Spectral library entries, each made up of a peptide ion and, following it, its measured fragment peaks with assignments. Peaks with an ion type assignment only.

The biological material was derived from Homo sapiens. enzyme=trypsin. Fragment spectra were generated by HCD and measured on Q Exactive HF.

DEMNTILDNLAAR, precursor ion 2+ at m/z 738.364
158.092 2 y1-NH3
175.119 14 y1
198.087 5 NT-H2O internal
216.098 13 NT internal
217.082 38 a2
245.077 68 b2
246.091 13 MN internal
246.156 10 y2
311.172 3 NTI-H2O internal
317.193 12 y3
329.128 8 MNT-H2O internal
329.181 2 NTI internal
343.160 4 LDN internal
347.139 8 MNT internal
358.106 3 b3-H2O
376.117 8 b3
430.276 5 y4
490.161 4 b4
527.290 3 y5-NH3
544.321 36 y5
573.197 12 b5-H2O
591.208 11 b5
659.347 35 y6
686.280 2 b6-H2O
755.404 2 y7-NH3
772.431 100 y7
868.484 2 y8-NH3
885.514 42 y8
968.551 3 y9-H2O
986.563 28 y9
1082.589 6 y10-H2O
1083.579 11 y10-NH3
1100.605 28 y10
1214.622 4 y11-NH3
1231.645 4 y11
Reliability: firm, 99%

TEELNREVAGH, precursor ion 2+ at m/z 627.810
156.077 100 y1
195.088 10 y2-H2O
203.103 21 a2
213.098 41 y2
231.097 24 b2
284.135 20 y3
360.142 10 b3
782.397 7 y7
872.411 12 b7
895.471 12 y8
971.480 10 b8
1014.522 10 a9
1024.514 20 y9
1042.516 15 b9
1099.537 42 b10
Reliability: firm, 99%

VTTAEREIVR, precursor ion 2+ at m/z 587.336
158.093 12 y1-NH3
173.129 39 a2
175.119 100 y1
183.113 14 b2-H2O
201.124 33 b2
257.161 12 y2-NH3
284.160 12 b3-H2O
336.711 16 y5++
387.272 12 y3
516.316 8 y4
578.818 8 p-NH3++
655.388 13 y5-NH3
784.434 10 y6-NH3
787.395 15 b7
855.470 21 y7-NH3
872.487 9 a8
900.479 24 b8
956.518 40 y8-NH3
971.549 26 a9
999.541 34 b9
1057.566 25 y9-NH3
Reliability: firm, 99%